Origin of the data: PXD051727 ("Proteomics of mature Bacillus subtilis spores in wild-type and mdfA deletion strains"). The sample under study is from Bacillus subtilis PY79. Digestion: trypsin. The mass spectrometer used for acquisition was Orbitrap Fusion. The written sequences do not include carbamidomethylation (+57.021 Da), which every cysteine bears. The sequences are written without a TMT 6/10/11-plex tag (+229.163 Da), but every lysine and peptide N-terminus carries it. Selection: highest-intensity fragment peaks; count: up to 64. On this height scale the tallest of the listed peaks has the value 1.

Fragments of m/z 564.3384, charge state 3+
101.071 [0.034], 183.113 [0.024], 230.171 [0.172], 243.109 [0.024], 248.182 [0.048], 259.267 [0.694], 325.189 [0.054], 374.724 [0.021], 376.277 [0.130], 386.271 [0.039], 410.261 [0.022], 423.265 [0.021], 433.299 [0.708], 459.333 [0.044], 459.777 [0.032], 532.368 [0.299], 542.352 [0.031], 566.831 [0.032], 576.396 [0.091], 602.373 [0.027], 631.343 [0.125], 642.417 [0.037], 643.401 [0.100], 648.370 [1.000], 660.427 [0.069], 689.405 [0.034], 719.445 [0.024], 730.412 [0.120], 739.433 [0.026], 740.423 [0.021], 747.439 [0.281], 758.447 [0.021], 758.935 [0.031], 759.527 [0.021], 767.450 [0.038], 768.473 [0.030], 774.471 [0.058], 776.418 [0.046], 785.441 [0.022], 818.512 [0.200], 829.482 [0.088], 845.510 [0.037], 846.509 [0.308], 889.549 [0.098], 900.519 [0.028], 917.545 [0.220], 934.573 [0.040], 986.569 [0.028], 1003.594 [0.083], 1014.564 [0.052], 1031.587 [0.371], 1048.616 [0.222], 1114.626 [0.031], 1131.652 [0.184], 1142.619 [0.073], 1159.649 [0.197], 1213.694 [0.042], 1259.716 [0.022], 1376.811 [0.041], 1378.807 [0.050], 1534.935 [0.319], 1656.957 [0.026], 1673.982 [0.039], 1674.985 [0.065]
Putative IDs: {"RFDVVANQVGK": "high, 99%"}
Modified residues: only the fixed ones | Calculated mass: 1689.9932 Da | Error: +0.1 ppm | Explained intensity: 69% | Bonds covered: 9 of 10 | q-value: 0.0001 | Protein's organism: Bacillus subtilis | Residues whose order the peaks leave open: F2-D3
Interpreted peaks: 376.277 -> y1, 433.299 -> y2, 532.368 -> y3, 660.427 -> y4, 774.471 -> y5, 845.510 -> y6, 386.271 -> b1, 648.370 -> b3, 747.439 -> b4, 846.509 -> b5, 917.545 -> b6, 1031.587 -> b7, 1159.649 -> b8, 642.417 -> y4-H2O, 643.401 -> y4-NH3, 631.343 -> b3-NH3, 730.412 -> b4-NH3, 829.482 -> b5-NH3, 900.519 -> b6-NH3, 1014.564 -> b7-NH3, 1142.619 -> b8-NH3, 719.445 -> a4, 818.512 -> a5, 889.549 -> a6, 1003.594 -> a7, 1131.652 -> a8, 243.109 -> int. NQ, 101.071 -> immonium Q, 230.171 -> intact tag